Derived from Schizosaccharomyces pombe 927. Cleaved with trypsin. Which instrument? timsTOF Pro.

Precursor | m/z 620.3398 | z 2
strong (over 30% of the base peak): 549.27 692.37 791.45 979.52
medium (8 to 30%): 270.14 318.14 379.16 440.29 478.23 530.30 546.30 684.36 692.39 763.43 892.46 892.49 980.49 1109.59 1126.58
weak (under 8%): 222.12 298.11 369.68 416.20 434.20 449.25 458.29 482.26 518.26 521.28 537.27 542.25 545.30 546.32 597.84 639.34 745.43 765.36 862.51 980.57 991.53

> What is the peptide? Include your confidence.
IFSTVFQELR
Confidence: near certain

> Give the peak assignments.
y8 979.52
y6 791.45
y5 692.37
y7 892.49
y9 1126.58
b5-18 530.30
y4 545.30
internal-FQEL 518.26

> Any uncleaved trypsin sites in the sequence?
Zero.